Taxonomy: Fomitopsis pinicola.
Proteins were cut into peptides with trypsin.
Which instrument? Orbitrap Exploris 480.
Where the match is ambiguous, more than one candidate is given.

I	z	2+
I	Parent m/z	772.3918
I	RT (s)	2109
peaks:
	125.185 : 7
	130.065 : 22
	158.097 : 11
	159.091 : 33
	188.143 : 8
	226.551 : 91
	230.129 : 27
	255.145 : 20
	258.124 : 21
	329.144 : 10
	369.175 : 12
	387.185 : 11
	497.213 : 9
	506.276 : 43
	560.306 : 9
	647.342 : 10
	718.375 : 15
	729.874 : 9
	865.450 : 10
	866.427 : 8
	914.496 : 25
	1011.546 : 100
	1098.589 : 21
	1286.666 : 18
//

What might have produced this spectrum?
  WASTSPPVASGEQVK - 99%

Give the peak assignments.
159.091 [Imm-W], 230.129 [a2+], 258.124 [b2+], 506.276 [y10++], 560.306 [y5+], 647.342 [y6+], 718.375 [y7+], 914.496 [y9+], 1011.546 [y10+], 1098.589 [y11+], 1286.666 [y13+]

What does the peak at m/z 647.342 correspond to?
m/z 647.342 is y6+: the last 6 residues (SGEQVK), charge 1+.

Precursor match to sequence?
Calculated m/z 772.3912 implies an error of +0.8 ppm.